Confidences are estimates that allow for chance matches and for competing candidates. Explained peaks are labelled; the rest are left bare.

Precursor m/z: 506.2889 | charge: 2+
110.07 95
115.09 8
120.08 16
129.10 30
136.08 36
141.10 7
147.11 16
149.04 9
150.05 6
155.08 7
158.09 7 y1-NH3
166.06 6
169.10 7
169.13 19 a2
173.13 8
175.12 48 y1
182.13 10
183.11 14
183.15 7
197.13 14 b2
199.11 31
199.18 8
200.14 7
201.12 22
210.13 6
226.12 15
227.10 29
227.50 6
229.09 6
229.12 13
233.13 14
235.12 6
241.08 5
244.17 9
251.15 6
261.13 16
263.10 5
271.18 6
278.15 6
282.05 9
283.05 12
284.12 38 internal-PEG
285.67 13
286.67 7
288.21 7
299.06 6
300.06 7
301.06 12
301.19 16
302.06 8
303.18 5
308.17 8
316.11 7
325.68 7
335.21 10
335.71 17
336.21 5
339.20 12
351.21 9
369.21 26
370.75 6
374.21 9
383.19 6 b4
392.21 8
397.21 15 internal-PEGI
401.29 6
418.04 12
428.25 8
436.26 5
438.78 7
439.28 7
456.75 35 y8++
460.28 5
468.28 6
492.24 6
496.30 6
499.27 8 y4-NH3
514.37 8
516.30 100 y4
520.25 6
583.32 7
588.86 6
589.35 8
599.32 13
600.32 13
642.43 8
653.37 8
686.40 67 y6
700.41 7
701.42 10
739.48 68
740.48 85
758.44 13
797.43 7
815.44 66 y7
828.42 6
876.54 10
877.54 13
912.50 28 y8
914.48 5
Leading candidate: VPEGIPIMR, probability 99%
Elemental formula: C45H78N12O12S; Calculated mass: 1010.5583 Da; Share of listed intensity explained: 29%; Bonds covered: 6 of 8; Protein: CD109 antigen (CD109, A0A3Q1M6A2)
Further peaks fit a co-eluting peptide: QVKPYVEEGLHPQIIIR (4+, m/z 505.54): y3 401.29, y4 514.37, y5 642.43, y6 739.48, y7 876.54

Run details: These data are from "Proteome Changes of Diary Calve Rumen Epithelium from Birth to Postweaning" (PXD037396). Taxonomy: Bos taurus. Conditions of this sample: strain: Holstein; material: rumen epithelium. Enzyme: trypsin. MS2 spectra: HCD, acquired on Q Exactive HF.